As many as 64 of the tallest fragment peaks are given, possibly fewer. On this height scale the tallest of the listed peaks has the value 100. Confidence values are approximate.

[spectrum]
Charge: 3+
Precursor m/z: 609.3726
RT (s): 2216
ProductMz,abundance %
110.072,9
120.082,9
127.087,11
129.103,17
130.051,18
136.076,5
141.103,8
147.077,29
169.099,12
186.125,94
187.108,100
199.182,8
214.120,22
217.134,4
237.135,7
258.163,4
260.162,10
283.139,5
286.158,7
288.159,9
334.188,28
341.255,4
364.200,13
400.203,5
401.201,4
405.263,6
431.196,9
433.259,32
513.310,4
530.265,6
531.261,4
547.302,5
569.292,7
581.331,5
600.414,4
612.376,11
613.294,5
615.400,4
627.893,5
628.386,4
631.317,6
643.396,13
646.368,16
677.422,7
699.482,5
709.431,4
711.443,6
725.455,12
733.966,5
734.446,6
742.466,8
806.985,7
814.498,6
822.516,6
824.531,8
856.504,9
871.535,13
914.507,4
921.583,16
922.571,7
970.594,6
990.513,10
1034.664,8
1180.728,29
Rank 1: NVPVHVPIVGDVKLVLQ 99%
Elemental formula: C85H144N22O22
Monoisotopic mass: 1825.0826 Da
Mass error: +7.3 ppm
Intensity explained: 49%
Bonds covered: 11 of 16
Peptide ends: one end was not made by the enzyme
Fragment assignments:
y(1) 147.077
y(2) 260.162
y(5) 600.414
y(6) 699.482
y(7) 814.498
y(8) 871.535
y(9) 970.594
y(11) 1180.728
y(15)++ 806.985
b(2) 214.120
b(5) 547.302
b(6) 646.368
b(8) 856.504
b(14)++ 734.446
y(1)-NH3 130.051
b(5)-NH3 530.265
a(2) 186.125
int. PVH 334.188
int. VKL 341.255
int. VPVH 433.259
int. PIVGDV 581.331
int. PVHVPI 643.396
imm H 110.072

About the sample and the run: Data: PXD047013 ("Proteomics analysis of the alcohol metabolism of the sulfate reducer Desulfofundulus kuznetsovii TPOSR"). Source organism: Desulfofundulus sp. TPOSR. Conditions of this sample: strain: TPOSR (DSM 110707); genome: GCF_011393055.1; material: cells; treatment: methanol (20 mM) as electron donor; time: mid-exponential phase. Peptides were generated by digestion with trypsin. Instrument used: Orbitrap Exploris 480. Fragmentation used: HCD.